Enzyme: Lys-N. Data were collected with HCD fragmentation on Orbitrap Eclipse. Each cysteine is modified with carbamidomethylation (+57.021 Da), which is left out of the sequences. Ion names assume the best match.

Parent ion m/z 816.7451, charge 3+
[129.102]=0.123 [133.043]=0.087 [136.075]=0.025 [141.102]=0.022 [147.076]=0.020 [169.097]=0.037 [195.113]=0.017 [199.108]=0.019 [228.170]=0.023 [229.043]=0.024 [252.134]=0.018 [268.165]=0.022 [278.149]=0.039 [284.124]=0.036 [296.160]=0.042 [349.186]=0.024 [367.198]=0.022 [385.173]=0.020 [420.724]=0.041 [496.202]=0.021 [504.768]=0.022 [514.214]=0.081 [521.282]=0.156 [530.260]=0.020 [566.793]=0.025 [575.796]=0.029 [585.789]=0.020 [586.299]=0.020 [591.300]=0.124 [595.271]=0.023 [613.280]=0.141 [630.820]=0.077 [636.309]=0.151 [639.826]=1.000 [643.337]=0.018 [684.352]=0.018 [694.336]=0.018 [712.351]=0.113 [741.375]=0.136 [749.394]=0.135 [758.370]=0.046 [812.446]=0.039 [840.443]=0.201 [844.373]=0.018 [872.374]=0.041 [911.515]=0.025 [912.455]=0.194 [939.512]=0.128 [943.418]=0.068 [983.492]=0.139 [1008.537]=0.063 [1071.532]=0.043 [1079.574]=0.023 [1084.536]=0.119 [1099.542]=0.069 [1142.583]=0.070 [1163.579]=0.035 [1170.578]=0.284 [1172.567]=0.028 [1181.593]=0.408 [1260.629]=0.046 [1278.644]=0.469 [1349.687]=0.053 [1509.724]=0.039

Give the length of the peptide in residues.
22 residues long.

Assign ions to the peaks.
imm(C(cam)) at 133.043 | imm(Y) at 136.075 | internal PA-28 at 141.102 | y1 at 147.076 | internal PA at 169.097 | internal PP at 195.113 | internal PT at 199.108 | b2 at 228.170 | internal VPA at 268.165 | internal PPT-18 at 278.149 | internal PAD at 284.124 | internal PPT at 296.160 | internal APPT at 367.198 | internal PADT at 385.173 | b8^2 at 420.724 | internal PADTE at 514.214 | y4 at 521.282 | internal PPTAY at 530.260 | b11^2 at 585.789 | y10^2 at 591.300 | internal PADTEV at 613.280 | y11-18^2 at 630.820 | y5 at 636.309 | y11^2 at 639.826 | b7 at 741.375 | y6 at 749.394 | a8 at 812.446 | b8 at 840.443 | a9 at 911.515 | y7 at 912.455 | b9 at 939.512 | y8 at 983.492 | y9 at 1084.536 | b10 at 1099.542 | b21-18^2 at 1142.583 | y10-18 at 1163.579 | b11 at 1170.578 | y10 at 1181.593 | y11-18 at 1260.629 | y11 at 1278.644 | y12 at 1349.687 | y13 at 1509.724

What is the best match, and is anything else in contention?
KVPADTEVVCAPPTAYIDFARQ 0.99

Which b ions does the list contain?
b2, b7, b8, b9, b10 and b11.

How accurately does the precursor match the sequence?
Theoretical m/z 816.7458; mass error -0.8 ppm.

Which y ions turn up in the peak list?
y1, y4, y5, y6, y7, y8, y9, y10, y11, y12 and y13.

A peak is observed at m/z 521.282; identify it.
m/z 521.282 is due to y4, that is, the last 4 residues (FARQ), charge 1+.